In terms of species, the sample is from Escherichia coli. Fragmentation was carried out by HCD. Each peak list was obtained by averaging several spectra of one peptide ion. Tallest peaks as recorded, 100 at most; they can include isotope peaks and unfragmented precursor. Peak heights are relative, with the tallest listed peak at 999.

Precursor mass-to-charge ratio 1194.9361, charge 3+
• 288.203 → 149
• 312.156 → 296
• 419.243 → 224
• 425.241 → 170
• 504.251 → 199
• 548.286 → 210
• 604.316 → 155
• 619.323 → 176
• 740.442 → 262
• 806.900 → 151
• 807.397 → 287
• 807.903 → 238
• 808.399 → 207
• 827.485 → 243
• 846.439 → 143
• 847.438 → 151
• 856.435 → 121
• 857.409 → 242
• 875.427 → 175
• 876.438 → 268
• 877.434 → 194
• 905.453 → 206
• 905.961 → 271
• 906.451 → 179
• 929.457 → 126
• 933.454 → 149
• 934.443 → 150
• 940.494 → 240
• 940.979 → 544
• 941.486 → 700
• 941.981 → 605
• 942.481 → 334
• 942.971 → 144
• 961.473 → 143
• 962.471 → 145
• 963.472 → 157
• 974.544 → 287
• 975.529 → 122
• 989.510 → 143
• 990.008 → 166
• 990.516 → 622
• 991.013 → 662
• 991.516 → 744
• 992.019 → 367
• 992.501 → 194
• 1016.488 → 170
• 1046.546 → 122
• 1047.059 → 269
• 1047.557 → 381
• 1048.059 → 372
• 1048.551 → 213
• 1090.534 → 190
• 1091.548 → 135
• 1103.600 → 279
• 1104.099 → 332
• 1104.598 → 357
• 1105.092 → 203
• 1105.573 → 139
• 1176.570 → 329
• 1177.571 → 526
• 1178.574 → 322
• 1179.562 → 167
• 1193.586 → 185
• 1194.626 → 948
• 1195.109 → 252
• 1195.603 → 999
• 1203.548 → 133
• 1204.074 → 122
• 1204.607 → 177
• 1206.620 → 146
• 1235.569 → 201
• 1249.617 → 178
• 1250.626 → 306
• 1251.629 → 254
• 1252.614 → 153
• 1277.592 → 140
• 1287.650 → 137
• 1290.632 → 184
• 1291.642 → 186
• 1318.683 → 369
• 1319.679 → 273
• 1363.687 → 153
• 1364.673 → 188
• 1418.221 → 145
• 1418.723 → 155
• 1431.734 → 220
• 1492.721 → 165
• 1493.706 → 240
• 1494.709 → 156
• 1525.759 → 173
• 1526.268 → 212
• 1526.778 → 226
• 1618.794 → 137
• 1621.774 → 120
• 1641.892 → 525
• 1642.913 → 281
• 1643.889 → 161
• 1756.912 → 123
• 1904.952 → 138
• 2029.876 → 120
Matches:
1. LSM(ox)NASEFIYGSLHLFDPIINTEFSPQGVALR: 0.90
Modifications: oxidation on M3
Elemental formula: C163H248N40O49S
Order not fixed by the main ion series: L1-A5, S6-I9, Y10-F16, P18-I19, P26-A30, L31-R32
Explained peaks: y2 at 288.203 | y7 at 740.442 | y8 at 827.485 | b16-NH3 2+ at 905.453 | b16-NH3 2+ iso1 at 905.961 | b16-NH3 2+ iso2 at 906.451 | b17-H2O 2+ at 962.471 | y9 at 974.544 | y10 at 1103.600 | y10 iso1 at 1104.598 | y11 at 1204.607 | y23 2+ at 1287.650 | y12 at 1318.683 | y12 iso1 at 1319.679 | y13 at 1431.734 | y27 2+ at 1525.759 | y27 2+ iso1 at 1526.268 | y27 2+ iso2 at 1526.778 | y15 at 1641.892 | y15 iso1 at 1642.913 | y15 iso2 at 1643.889 | y16 at 1756.912